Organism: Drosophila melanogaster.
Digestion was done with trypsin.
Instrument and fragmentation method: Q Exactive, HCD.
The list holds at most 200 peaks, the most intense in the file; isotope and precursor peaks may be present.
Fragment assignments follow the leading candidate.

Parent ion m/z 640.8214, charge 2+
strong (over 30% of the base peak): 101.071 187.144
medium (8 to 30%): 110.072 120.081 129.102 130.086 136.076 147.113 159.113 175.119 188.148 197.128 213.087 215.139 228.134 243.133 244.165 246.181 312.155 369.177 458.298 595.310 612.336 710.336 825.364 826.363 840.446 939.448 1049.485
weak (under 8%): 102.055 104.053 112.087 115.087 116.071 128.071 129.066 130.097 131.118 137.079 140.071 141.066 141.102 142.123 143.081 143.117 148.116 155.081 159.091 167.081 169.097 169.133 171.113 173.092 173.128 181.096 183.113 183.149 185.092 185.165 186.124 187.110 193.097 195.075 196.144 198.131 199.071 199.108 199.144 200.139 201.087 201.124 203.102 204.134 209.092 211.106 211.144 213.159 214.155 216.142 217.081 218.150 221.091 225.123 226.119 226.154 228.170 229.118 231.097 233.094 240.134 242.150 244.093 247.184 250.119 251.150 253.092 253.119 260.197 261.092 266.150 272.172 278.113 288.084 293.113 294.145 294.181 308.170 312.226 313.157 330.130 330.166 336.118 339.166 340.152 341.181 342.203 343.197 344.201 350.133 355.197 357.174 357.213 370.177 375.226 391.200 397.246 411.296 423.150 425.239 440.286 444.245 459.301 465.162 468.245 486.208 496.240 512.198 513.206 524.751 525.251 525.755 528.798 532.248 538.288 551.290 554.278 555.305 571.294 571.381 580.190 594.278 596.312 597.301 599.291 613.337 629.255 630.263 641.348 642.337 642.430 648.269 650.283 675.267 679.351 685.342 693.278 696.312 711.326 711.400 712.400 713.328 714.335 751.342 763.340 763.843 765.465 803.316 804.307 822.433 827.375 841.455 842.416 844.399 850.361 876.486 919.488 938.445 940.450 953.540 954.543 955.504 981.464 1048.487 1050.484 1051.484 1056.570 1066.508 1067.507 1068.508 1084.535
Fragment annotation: 187.144 = a2; 101.071 = immonium Q; 136.076 = immonium Y; 147.113 = y1; 129.102 = y1-H2O; 215.139 = b2; 188.148 = a2 isotope; 197.128 = b2-H2O; 130.086 = y1-NH3; 246.181 = y2; 595.310 = y5; 1049.485 = y9-NH3; 826.363 = y7 isotope; 825.364 = y7; 710.336 = y6; 1050.484 = y9-NH3 isotope; 938.445 = y8; 102.055 = immonium E; 525.251 = y9-H2O++ isotope; 596.312 = y5 isotope; 343.197 = b3; 357.213 = y3-H2O; 524.751 = y9-H2O++; 375.226 = y3; 1066.508 = y9; 525.755 = y9-H2O++ 2nd isotope; 350.133 = int(GYE); 1051.484 = y9-NH3 2nd isotope; 288.084 = int(DDG); 216.142 = b2 isotope; 1048.487 = y9-H2O; 465.162 = int(DGYE); 247.184 = y2 isotope; 538.288 = y4; 357.174 = int(QLD); 554.278 = b5-NH3; 198.131 = b2-H2O isotope; 344.201 = b3 isotope; 137.079 = immonium Y isotope; 336.118 = int(DGY); 228.170 = y2-H2O; 148.116 = y1 isotope
ID: TIQLDDGYEVK
Probability correct: 0.99
Monoisotopic mass: 1279.6296 Da | Precursor error: -1.1 ppm | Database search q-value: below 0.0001 | Protein match: Pre-mRNA-processing factor 19 (Prp19, Q7KLW9) | Protein positions: 429-439 | Species: Drosophila melanogaster | Observed mass: 1279.628 Da